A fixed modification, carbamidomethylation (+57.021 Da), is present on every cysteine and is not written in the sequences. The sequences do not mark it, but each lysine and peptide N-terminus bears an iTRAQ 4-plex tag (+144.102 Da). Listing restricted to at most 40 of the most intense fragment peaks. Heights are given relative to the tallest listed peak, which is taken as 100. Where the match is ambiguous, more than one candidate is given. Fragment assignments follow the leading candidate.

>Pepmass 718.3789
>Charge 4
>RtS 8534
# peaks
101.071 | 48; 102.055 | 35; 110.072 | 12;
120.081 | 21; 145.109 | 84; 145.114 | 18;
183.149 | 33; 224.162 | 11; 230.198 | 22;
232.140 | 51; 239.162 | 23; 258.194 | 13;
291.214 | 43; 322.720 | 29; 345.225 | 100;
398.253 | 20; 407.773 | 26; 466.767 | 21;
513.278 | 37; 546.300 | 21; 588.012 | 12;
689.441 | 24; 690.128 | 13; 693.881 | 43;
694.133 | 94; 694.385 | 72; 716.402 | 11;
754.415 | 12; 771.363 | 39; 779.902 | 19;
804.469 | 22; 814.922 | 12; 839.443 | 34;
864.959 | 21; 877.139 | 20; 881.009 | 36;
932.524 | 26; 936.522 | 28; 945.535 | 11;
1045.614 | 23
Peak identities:
| m/z | ion |
|---|---|
| 345.225 | y(4)++ |
| 694.133 | precursor-H3PO4++++ iso1 |
| 145.109 | cleaved tag |
| 694.385 | precursor-H3PO4++++ iso2 |
| 101.071 | imm Q |
| 693.881 | precursor-H3PO4++++ |
| 291.214 | y(1) |
| 771.363 | b(6)-H3PO4 |
| 513.278 | b(4)-H3PO4 |
| 881.009 | y(13)++ |
| 102.055 | imm E |
| 936.522 | y(14)-NH3++ |
| 932.524 | y(6) |
| 689.441 | y(4) |
| 1045.614 | y(7) |
| 230.198 | a(1) |
| 804.469 | y(5) |
| 466.767 | y(6)++ |
| 546.300 | int. GTKD |
| 398.253 | b(3)-H3PO4 |
| 258.194 | b(1) |
| 814.922 | b(13)-H3PO4++ |
| 224.162 | y(2)++ |
Ranked matches:
- IAS[+79.9663]DEEIQGTKDAVIQDLERK	99%
Calculated monoisotopic mass: 2869.4800 Da; Explained intensity: 70%; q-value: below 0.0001; Precursor neutral mass: 2869.486 Da; Stretches of unproven order: A2-Q8, G9-V14, L18-E19

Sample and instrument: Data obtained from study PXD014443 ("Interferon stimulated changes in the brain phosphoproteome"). Sample species: Mus musculus. Sample conditions: material: primary astrocytes; extract: singly phosphorylated peptides; fraction: 2. Enzyme: trypsin. Instrument = Q Exactive.